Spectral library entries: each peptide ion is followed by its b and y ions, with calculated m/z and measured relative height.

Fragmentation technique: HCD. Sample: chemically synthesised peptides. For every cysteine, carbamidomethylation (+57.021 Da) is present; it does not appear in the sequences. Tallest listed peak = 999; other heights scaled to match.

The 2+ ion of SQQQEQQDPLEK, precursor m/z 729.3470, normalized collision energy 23
147.113 250 [y1], 216.098 559 [b2], 276.155 190 [y2],
344.156 310 [b3], 389.239 40 [y3], 472.215 230 [b4],
486.292 989 [y4], 493.743 20 [y8^2+], 557.772 20 [y9^2+],
601.319 320 [y5], 621.802 999 [y10^2+], 685.831 70 [y11^2+],
857.436 450 [y7], 972.402 380 [b8], 986.479 490 [y8],
1069.454 10 [b9], 1114.537 509 [y9], 1182.539 90 [b10],
1242.596 460 [y10], 1311.581 150 [b11]

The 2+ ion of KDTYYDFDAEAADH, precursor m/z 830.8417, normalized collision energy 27
156.077 999 [y1], 244.129 340 [b2], 271.104 559 [y2],
342.141 280 [y3], 345.177 140 [b3], 413.178 330 [y4],
508.240 160 [b4], 542.221 110 [y5], 560.235 20 [b9^2+],
613.258 310 [y6], 624.756 40 [b10^2+], 660.275 20 [b11^2+],
671.304 150 [b5], 728.285 200 [y7], 786.330 270 [b6],
875.353 320 [y8], 933.399 90 [b7], 990.380 410 [y9],
1048.426 180 [b8], 1119.463 60 [b9], 1153.443 350 [y10],
1248.505 100 [b10], 1316.507 70 [y11], 1319.543 60 [b11],
1390.580 60 [b12], 1417.554 100 [y12], 1505.607 100 [b13],
1532.581 40 [y13]

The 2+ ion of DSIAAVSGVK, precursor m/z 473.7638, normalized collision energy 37
147.113 330 [y1], 203.066 230 [b2], 246.181 160 [y2],
303.203 330 [y3], 316.150 120 [b3], 387.187 50 [b4],
390.235 699 [y4], 489.303 270 [y5], 560.340 529 [y6],
631.377 999 [y7], 744.461 100 [y8]

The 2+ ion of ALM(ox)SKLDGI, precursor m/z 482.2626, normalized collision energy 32
132.102 210 [y1], 185.128 519 [b2], 189.123 210 [y2],
304.150 40 [y3], 332.164 120 [b3], 390.202 90 [y7^2+],
417.234 70 [y4], 419.196 30 [b4], 446.744 180 [y8^2+],
545.329 200 [y5], 547.291 20 [b5], 632.361 639 [y6],
660.375 40 [b6], 775.402 80 [b7], 779.397 999 [y7],
832.423 70 [b8], 892.481 20 [y8]